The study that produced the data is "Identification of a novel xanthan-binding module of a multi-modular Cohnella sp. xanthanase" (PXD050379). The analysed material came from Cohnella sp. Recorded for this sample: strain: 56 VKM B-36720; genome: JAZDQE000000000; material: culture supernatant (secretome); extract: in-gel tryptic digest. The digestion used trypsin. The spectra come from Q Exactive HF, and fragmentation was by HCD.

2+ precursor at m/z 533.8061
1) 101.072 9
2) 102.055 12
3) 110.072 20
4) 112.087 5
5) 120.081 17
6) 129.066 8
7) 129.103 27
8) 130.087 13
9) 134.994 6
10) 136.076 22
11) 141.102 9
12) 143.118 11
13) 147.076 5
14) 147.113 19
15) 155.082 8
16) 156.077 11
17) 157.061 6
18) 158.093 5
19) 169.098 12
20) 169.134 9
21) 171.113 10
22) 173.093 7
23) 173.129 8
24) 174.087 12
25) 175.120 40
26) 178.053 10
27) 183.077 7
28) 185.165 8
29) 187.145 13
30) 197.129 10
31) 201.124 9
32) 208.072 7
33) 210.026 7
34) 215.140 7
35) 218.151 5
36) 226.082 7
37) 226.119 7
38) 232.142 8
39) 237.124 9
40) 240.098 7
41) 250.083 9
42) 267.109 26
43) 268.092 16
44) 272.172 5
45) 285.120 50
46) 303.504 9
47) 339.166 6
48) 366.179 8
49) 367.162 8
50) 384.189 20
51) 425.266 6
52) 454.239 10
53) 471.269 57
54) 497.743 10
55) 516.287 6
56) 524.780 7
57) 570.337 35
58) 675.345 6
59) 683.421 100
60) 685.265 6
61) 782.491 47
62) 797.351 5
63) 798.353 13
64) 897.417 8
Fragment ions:
175.120: y1
471.269: y4
570.337: y5
683.421: y6
782.491: y7
157.061: b1
285.120: b2
384.189: b3
158.093: y1-NH3
454.239: y4-NH3
267.109: b2-H2O
268.092: b2-NH3
366.179: b3-H2O
367.162: b3-NH3
129.066: a1
169.134: internal VP-CO
197.129: internal VP
226.119: internal PQ
101.072: imm Q
112.087: imm R-NH3
Best candidate: [Acetyl]-NQVLVPQAR
How sure: likely, 75%
Other possibilities: anything else [unlikely, 25%]